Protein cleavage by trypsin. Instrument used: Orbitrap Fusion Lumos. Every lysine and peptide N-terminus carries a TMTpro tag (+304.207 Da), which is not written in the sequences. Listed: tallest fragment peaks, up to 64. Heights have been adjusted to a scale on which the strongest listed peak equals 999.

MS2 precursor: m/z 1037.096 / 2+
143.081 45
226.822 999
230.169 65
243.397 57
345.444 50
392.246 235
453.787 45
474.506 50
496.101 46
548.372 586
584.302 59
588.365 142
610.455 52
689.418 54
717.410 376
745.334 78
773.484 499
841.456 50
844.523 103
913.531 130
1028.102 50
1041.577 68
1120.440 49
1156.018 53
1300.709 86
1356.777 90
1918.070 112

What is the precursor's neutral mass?
2072.177 Da, found by subtracting 1.00728 from the m/z and multiplying the difference by 2.

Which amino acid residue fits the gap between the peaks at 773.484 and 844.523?
Between the peaks lies a gap of 71.039, matching alanine (A), for which the residue mass is 71.037.

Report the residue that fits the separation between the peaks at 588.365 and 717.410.
Gap: 129.045 | Match: glutamate (E) | Residue mass: 129.043

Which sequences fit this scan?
{"SPVEPVQSTAPQPK": 0.99}

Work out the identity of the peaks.
548.372 [y2], 773.484 [y4], 717.410 [b4], 392.246 [b1], 588.365 [b3], 913.531 [b6], 844.523 [y5], 1356.777 [y10], 1300.709 [b10], 584.302 [internal PVQSTA], 689.418 [a4]

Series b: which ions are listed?
b1, b3, b4, b6 and b10.

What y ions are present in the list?
y2, y4, y5 and y10.

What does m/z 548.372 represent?
At m/z 548.372 the ion is y2, which denotes the last 2 residues (PK), charge 1+.

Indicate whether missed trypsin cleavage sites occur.
Zero missed sites.